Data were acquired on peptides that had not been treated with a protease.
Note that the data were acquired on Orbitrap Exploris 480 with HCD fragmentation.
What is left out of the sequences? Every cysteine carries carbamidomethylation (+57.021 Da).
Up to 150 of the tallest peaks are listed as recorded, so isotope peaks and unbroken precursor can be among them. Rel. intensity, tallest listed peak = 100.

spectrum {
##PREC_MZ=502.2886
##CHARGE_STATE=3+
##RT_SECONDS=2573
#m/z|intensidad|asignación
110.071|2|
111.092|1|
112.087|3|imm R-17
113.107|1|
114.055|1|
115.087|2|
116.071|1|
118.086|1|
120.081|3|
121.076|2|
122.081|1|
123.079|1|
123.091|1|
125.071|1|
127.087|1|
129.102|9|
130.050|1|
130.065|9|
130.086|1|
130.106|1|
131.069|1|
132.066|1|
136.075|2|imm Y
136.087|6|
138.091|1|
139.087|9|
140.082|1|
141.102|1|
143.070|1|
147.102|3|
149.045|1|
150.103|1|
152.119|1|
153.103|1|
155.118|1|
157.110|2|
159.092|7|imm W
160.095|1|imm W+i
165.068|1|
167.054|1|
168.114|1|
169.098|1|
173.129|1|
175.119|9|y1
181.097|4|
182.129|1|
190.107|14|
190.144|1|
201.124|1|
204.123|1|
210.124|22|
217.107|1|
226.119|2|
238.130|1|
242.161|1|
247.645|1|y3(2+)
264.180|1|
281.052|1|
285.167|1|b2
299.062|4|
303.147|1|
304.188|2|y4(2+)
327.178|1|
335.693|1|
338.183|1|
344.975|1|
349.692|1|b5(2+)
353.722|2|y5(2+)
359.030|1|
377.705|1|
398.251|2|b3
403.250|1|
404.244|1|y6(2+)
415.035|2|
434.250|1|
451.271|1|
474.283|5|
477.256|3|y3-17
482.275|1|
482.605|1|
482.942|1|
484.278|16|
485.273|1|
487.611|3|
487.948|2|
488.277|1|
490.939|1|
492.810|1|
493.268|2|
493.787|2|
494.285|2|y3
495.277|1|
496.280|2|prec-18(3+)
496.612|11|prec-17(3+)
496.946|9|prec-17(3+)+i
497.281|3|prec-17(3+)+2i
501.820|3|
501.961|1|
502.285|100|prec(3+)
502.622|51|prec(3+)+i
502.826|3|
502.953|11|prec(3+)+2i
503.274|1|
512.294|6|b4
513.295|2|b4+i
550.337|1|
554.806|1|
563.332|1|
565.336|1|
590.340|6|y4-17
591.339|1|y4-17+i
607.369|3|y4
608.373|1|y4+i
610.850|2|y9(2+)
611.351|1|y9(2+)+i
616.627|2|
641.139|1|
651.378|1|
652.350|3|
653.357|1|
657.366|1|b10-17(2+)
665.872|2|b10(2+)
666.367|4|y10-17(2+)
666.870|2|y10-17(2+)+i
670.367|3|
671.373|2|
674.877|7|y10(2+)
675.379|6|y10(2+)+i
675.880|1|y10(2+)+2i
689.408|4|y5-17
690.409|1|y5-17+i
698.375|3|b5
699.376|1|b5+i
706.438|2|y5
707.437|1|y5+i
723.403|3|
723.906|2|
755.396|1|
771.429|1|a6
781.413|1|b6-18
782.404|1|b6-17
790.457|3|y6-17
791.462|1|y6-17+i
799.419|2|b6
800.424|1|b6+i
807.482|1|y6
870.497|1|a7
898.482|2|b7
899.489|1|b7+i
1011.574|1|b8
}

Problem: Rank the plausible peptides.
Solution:
#1 RQINWTVLYRR 99%